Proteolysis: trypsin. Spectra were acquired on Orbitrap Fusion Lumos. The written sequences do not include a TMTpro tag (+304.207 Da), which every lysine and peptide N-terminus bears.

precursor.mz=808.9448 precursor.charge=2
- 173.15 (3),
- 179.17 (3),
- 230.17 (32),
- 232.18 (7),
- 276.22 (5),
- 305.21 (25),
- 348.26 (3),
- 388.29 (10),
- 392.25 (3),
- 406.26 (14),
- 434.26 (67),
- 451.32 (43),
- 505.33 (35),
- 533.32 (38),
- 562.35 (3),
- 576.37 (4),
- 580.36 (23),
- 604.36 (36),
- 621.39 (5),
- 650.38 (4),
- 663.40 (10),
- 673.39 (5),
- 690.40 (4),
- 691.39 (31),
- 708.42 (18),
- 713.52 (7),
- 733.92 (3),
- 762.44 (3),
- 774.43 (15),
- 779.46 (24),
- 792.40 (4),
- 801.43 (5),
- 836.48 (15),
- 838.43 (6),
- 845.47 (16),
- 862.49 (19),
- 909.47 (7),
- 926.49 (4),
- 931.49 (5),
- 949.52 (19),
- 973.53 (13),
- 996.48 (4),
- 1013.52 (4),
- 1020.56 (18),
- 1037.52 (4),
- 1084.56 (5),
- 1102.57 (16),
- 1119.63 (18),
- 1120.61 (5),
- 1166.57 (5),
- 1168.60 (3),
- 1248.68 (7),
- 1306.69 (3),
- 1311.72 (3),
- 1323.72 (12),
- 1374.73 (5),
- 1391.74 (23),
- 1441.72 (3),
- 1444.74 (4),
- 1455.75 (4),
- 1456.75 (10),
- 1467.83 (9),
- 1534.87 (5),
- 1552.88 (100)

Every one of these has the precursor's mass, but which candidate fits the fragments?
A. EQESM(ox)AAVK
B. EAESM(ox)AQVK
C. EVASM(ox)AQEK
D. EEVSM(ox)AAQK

EVASM(ox)AQEK, choice C. b and y ions matched to peaks: 4 for A, 3 for B, 15 for C and 3 for D.

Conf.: confident
Ion assignments:
451.32 y1
580.36 y2
708.42 y3
779.46 y4
926.49 y5
1013.52 y6
1084.56 y7
434.26 b1
533.32 b2
604.36 b3
691.39 b4
838.43 b5
909.47 b6
1037.52 b7
1166.57 b8
562.35 y2-H2O
762.44 y4-NH3
862.49 y5-CH4SO
949.52 y6-CH4SO
1020.56 y7-CH4SO
1119.63 y8-CH4SO
673.39 b4-H2O
774.43 b5-CH4SO
845.47 b6-CH4SO
973.53 b7-CH4SO
1102.57 b8-CH4SO
406.26 a1
505.33 a2
576.37 a3
663.40 a4
305.21 tag ion